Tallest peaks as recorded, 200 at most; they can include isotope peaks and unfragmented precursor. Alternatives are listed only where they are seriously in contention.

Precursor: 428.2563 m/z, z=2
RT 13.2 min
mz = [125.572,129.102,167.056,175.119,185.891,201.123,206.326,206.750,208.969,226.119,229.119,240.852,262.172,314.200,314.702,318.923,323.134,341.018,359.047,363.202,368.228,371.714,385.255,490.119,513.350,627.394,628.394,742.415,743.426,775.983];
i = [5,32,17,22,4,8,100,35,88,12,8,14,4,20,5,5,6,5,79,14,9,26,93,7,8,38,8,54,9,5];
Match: IDNKPIR
Match probability: 99%
Modifications: none; Precursor mass error: +0.8 ppm; Observed mass: 854.498 Da
Ion assignments:
175.12: y1+
385.26: y3+
513.35: y4+
627.39: y5+
314.20: y5++
742.42: y6+
371.71: y6++
229.12: b2+
368.23: y3-NH3+
363.20: y6-NH3++
201.12: a2+
314.70: y5++ 13C
628.39: y5+ 13C

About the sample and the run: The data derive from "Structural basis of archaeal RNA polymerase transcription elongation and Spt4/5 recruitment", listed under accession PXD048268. The specimen is from Pyrococcus furiosus. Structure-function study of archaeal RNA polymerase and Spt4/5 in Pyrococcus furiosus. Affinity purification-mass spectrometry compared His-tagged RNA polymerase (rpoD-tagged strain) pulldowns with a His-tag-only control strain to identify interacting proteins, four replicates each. Recorded for this sample: material: His-tag affinity eluate from cell lysate; genotype: His-tagged rpoD (RNA polymerase subunit D); treatment: pulldown bait: His-tagged RNA polymerase; time: 12 hours growth; medium: half-strength SME with yeast extract, peptone, pyruvate; setting: 95 °C, anaerobic. Digestion of the proteins employed trypsin. Acquisition was done on Q Exactive HF.